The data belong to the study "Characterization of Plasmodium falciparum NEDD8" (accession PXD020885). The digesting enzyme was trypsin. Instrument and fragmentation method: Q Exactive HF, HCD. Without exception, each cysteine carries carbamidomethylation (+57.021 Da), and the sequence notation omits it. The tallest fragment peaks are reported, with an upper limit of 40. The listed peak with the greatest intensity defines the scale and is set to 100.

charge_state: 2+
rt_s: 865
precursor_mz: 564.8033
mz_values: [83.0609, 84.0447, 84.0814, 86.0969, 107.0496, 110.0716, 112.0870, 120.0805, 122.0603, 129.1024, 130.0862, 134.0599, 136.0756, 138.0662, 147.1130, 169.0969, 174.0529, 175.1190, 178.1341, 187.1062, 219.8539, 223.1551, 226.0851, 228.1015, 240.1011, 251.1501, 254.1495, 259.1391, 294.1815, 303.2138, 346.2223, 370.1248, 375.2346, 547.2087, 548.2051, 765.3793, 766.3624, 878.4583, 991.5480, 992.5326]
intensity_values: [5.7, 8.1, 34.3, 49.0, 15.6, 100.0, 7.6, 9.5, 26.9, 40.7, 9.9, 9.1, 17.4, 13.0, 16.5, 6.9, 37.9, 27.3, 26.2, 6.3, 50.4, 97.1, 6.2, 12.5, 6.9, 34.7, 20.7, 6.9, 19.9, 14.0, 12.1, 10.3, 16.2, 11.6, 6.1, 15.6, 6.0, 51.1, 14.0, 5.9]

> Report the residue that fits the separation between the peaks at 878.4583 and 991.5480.
Here the gap is 113.0897, a match for leucine or isoleucine (L/I) with its residue mass of 113.0841.

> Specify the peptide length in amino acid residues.
Peptide length = 10 residues.

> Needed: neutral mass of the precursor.
1127.592 Da; that is (m/z − 1.00728) times 2.

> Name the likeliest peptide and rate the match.
HIISTSDVTR
ID confidence: near certain, 99%
Other contenders: none

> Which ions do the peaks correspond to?
y1 at 175.12 | y3 at 375.23 | y7 at 765.38 | y8 at 878.46 | y9 at 991.55 | b2 at 251.15 | y2-NH3 at 259.14 | b3-H2O at 346.22 | a2 at 223.16 | L/I immonium at 86.10 | H immonium at 110.07 | R-NH3 immonium at 112.09

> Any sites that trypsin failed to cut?
Zero missed sites.

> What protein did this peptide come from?
Large ribosomal subunit protein uL4A (RPL4A, P10664), residues 279 to 288; the same sequence is also encoded elsewhere (other genes: 1).